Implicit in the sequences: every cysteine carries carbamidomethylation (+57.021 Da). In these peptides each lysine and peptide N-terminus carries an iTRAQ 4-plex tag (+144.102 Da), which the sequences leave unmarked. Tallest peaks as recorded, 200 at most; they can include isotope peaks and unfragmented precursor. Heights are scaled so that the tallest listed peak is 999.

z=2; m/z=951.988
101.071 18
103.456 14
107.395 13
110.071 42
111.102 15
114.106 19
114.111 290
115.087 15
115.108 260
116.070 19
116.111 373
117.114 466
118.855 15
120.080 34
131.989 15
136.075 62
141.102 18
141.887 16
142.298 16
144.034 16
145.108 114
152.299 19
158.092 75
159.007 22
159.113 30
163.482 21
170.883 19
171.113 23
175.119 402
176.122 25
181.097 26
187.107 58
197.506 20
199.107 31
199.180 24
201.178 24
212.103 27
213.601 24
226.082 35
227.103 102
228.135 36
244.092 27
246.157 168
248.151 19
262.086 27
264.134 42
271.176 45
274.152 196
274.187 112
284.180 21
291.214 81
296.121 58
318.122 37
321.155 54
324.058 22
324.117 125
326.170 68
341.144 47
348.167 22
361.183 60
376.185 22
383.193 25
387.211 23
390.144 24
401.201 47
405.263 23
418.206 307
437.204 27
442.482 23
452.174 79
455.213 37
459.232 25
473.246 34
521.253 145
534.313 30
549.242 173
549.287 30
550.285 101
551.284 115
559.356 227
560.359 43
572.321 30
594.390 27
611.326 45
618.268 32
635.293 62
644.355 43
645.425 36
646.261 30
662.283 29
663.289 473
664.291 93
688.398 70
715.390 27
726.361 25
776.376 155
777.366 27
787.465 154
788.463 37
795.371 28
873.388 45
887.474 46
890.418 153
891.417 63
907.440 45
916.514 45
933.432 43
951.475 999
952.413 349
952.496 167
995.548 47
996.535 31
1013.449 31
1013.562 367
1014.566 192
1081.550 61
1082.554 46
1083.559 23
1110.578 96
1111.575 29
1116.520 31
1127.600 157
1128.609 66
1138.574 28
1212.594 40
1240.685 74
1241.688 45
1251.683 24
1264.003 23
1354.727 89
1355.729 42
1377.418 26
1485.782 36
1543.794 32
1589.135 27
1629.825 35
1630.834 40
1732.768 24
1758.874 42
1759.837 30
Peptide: ESGMNLNPEVEGTLIR, 99%
Modified residues: only the fixed ones
Calculated mass: 1901.9639 Da
Matched intensity: 60%
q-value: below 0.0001
From protein: Ribosome-recycling factor, mitochondrial (Mrrf, Q9D6S7)
Taxon: Mus musculus
Identified fragments: 114.106 is reporter ion | 114.111 is reporter ion | 115.108 is reporter ion | 116.111 is reporter ion | 117.114 is reporter ion | 145.108 is intact tag | 158.092 is y1-NH3 | 175.119 is y1 | 176.122 is y1 isotope | 199.107 is int. PE-CO | 212.103 is int. NP | 227.103 is int. PE | 228.135 is int. NL | 246.157 is a1 | 271.176 is y2-NH3 | 274.152 is b1 | 326.170 is int. PEV | 341.144 is int. NPE | 361.183 is b2 | 390.144 is int. SGMN | 401.201 is int. EGTL | 418.206 is b3 | 455.213 is int. PEVE | 521.253 is a4 | 549.242 is b4 | 559.356 is y5 | 560.359 is y5 isotope | 635.293 is a5 | 646.261 is b5-NH3 | 663.289 is b5 | 664.291 is b5 isotope | 688.398 is y6 | 776.376 is b6 | 787.465 is y7 | 788.463 is y7 isotope | 873.388 is b7-NH3 | 890.418 is b7 | 891.417 is b7 isotope | 916.514 is y8 | 995.548 is y9-H2O | 996.535 is y9-NH3 | 1013.562 is y9 | 1014.566 is y9 isotope | 1110.578 is y10-NH3 | 1111.575 is y10-NH3 isotope | 1116.520 is b9 | 1127.600 is y10 | 1128.609 is y10 isotope | 1240.685 is y11 | 1241.688 is y11 isotope | 1354.727 is y12 | 1355.729 is y12 isotope | 1485.782 is y13 | 1629.825 is y15 | 1630.834 is y15 isotope

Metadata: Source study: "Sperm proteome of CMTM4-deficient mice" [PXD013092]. The sample comes from Mus musculus. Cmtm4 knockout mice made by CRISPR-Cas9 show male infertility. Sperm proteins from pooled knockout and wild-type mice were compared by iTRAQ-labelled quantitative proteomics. Recorded for this sample: material: sperm; itraq mix: Cmtm4 knockout and wild type. Digestion of the proteins employed trypsin. Spectra from Q Exactive.